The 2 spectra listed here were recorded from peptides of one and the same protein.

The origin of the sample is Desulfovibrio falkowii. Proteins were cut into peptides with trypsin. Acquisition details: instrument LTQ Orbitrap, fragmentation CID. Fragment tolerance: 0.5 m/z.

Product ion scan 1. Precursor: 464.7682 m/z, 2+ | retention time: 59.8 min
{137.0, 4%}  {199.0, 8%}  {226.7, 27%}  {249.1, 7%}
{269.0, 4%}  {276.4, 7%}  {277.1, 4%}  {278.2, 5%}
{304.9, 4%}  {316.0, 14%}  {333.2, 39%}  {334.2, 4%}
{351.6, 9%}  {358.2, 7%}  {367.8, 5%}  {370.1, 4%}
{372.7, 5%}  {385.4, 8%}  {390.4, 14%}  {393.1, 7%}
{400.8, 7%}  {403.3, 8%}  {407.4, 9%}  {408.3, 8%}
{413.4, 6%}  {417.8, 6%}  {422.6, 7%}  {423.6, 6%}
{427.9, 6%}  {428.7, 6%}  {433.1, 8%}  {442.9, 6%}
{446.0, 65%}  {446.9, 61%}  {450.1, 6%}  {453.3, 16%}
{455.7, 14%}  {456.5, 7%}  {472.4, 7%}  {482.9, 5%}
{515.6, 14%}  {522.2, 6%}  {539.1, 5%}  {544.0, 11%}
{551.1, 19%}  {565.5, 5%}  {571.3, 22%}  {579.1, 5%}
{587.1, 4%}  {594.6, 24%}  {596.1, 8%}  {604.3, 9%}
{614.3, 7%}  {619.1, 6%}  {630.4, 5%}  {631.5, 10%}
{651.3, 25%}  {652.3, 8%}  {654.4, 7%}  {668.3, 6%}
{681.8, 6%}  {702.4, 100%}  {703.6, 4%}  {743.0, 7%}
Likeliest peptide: ILMDAPIR (98%)
Peak labels: y6++ = 351.6, b3 = 358.2, y3 = 385.4, prec-H2O++ = 455.7, y5 = 571.3, y6 = 702.4

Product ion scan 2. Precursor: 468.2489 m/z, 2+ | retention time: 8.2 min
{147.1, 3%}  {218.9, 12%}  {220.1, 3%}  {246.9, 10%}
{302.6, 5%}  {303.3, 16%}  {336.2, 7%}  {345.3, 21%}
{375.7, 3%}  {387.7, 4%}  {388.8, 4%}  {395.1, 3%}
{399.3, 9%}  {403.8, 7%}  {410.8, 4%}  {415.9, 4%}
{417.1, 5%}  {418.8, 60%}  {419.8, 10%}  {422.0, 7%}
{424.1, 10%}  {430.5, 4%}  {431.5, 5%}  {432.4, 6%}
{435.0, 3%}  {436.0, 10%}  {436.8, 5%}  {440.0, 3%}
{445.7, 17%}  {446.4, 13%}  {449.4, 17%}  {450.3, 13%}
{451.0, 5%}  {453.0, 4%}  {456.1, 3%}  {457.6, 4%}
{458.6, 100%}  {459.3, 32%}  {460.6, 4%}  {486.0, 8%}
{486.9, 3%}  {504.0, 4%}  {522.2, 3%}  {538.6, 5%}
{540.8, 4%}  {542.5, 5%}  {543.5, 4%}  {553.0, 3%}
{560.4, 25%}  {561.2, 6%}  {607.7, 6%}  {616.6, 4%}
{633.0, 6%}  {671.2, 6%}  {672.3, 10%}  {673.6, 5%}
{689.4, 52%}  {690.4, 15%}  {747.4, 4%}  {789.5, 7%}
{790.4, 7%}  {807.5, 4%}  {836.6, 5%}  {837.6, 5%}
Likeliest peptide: VFEQERK (99%)
Peak labels: y1 = 147.1, y2 = 303.3, y5++ = 345.3, y6++ = 418.8, y3 = 432.4, prec-H2O++ = 459.3, y4 = 560.4, y4 isotope = 561.2, y5-NH3 = 672.3, y5 = 689.4, y5 isotope = 690.4, b6 = 789.5

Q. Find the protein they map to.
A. Large ribosomal subunit protein bL9 (rplI, A0ABQ0E4Q3).

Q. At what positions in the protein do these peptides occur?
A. VFEQERK (46-52), ILMDAPIR (114-121).

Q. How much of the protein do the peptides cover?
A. They cover 15 of 168 residues (9%).